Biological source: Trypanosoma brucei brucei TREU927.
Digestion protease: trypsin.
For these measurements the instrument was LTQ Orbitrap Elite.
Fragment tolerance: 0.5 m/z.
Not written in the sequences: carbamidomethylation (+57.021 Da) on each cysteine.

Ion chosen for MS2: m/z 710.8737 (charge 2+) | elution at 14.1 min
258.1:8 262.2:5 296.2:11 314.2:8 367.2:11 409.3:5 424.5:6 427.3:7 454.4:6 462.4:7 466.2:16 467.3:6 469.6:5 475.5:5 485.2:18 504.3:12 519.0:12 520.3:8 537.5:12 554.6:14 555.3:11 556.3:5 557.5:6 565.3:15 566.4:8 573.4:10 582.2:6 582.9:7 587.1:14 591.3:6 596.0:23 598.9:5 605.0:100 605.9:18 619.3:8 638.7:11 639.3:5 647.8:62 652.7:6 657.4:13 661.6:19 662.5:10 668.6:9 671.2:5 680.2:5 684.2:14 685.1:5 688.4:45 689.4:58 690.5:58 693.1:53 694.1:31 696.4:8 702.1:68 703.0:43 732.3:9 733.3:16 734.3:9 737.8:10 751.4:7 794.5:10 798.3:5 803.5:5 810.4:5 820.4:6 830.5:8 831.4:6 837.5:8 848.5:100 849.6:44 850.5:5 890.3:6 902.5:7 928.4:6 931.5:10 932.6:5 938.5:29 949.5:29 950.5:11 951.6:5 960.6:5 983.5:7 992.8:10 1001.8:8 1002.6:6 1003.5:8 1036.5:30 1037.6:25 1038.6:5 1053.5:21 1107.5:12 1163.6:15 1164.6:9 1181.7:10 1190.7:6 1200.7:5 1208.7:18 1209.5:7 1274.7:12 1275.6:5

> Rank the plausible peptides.
VLTASTPGERFDK
Confidence: 99%
Close rivals: none

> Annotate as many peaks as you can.
848.5 y7, 605.0 y11(2+), 702.1 precursor-H2O(2+), 849.6 y7 13C, 1036.5 y9, 949.5 y8, 1037.6 y9 13C, 661.6 y12(2+), 1208.7 y11, 565.3 y4, 554.6 y10(2+), 1274.7 b12, 519.0 y9(2+), 1107.5 y10, 950.5 y8 13C, 367.2 b4-H2O or y6-H2O(2+), 296.2 b3-H2O, 931.5 y8-H2O, 573.4 b6, 314.2 b3, 830.5 y7-H2O, 751.4 y6, 1209.5 y11 13C, 1190.7 y11-H2O, 454.4 b5-H2O, 262.2 y2, 932.6 y8-H2O 13C, 1275.6 b12 13C, 409.3 y3

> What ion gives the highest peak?
Assignment for m/z 848.5: y7, i.e. the last 7 residues (PGERFDK), charge 1+.